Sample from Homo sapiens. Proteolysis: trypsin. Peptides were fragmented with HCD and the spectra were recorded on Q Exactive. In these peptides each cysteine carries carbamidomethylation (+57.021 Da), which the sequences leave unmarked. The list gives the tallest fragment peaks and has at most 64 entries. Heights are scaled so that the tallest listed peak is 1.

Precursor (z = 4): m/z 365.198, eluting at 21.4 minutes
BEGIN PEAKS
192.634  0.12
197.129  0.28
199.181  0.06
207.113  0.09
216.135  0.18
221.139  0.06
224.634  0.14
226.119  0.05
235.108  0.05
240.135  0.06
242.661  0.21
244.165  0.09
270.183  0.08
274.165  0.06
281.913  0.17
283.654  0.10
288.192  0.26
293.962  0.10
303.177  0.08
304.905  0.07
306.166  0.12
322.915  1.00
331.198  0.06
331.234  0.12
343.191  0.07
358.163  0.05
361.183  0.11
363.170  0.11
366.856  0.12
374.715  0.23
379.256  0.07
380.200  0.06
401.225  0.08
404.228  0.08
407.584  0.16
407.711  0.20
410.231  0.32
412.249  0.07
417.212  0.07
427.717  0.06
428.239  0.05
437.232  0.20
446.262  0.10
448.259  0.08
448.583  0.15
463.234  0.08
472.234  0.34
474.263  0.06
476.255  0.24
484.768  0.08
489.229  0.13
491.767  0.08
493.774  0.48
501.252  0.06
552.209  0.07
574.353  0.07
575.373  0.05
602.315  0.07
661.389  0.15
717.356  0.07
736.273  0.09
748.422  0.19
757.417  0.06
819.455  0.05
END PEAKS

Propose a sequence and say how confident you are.
1. SKM(+15.99)IYASSKDAIK - confident

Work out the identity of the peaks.
410.23 y8(2+), 476.26 b4, 374.72 y7(2+), 748.42 y7, 216.14 b2, 661.39 y6, 331.23 y3, 363.17 b3, 446.26 y4, 491.77 y9(2+), 448.26 a4, 401.23 y8-H2O(2+), 574.35 y5, 331.20 y6(2+), 819.46 y8

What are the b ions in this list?
b2, b3 and b4.